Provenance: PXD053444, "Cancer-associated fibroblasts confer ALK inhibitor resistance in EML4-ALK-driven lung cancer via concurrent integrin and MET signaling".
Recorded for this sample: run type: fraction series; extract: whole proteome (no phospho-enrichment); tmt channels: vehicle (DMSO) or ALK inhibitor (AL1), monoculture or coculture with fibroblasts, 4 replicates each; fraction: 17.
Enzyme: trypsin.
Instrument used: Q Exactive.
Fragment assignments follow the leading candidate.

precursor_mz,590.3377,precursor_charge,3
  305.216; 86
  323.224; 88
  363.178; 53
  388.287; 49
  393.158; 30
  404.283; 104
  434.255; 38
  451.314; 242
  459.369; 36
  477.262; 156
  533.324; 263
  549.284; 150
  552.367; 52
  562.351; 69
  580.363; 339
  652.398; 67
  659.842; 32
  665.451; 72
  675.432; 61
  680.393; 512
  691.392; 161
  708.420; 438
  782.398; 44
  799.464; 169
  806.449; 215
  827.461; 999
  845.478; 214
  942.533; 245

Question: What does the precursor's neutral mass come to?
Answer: With 1.00728 as the proton mass, (m/z − 1.00728) × 3 = 1767.991 Da.

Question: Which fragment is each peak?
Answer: 451.314 is y1 +K(tmtpro), 580.363 is y2 +E, 708.420 is y3 +Q, 845.478 is y4 +H, 942.533 is y5 +P, 404.283 is b1 +(tmtpro)-V, 533.324 is b2 +E, 680.393 is b3 +F, 827.461 is b4 +F, 659.842 is b8²⁺, 562.351 is y2-H2O, 691.392 is y3-NH3, 652.398 is a3, 799.464 is a4, 363.178 is int(PHQ), 305.216 is whole tag

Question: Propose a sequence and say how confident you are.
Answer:
* (tmtpro)-VEFFPHQEK(tmtpro), good, 90%

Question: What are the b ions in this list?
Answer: b1, b2, b3, b4 and b8.

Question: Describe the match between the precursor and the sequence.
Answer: Calculated m/z 590.3341 implies an error of +6.1 ppm.

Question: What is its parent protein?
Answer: RNA-binding protein 26 (RBM26, Q5T8P6), residues 95 to 103.